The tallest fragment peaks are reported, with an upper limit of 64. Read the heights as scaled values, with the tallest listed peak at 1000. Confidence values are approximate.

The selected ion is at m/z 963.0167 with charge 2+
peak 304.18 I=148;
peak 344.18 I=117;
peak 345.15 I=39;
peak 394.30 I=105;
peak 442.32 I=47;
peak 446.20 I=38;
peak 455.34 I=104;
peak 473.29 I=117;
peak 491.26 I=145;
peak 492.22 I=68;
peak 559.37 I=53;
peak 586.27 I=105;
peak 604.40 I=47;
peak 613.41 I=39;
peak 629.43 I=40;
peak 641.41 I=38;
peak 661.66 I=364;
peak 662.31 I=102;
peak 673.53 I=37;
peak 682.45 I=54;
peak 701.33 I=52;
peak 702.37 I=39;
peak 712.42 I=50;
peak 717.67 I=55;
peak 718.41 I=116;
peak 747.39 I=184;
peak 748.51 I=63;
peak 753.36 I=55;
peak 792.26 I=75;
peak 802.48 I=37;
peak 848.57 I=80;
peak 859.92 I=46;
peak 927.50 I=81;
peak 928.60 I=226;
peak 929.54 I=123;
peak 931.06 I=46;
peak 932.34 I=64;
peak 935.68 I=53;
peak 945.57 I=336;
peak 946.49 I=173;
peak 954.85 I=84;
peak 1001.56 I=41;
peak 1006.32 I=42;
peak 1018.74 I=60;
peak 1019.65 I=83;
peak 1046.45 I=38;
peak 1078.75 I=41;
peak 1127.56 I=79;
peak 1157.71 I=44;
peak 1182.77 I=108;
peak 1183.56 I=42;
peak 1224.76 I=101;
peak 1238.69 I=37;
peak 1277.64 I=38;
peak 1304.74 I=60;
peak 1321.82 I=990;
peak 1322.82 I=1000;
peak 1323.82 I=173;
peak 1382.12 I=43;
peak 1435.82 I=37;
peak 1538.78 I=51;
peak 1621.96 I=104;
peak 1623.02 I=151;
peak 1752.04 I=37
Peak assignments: 304.18 y2, 718.41 y6, 928.60 y8, 1127.56 y10, 1224.76 y11, 1321.82 y12, 661.66 y12++, 344.18 b3, 491.26 b4, 604.40 b5, 1621.96 b15, 1304.74 y12-NH3, 473.29 b4-H2O, 586.27 b5-H2O, 673.53 a6, 954.85 precursor-NH3++, 929.54 y8 isotope, 1322.82 y12 isotope
Leading candidate: TLEFIPPAKPILGEDER (90%)
Mods: none | Elemental formula: C88H141N21O27 | Monoisotopic mass: 1924.0306 Da | Explained intensity: 55% | Bonds covered: 8 of 16 | Measured neutral mass: 1924.019 Da

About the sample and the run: The sample originates from Cutibacterium granulosum DSM 20700. Digestion was done with trypsin. The peptide ions were fragmented by CID; the mass spectrometer was Orbitrap Fusion Lumos. The fragment scans are low resolution (about ±0.5 m/z).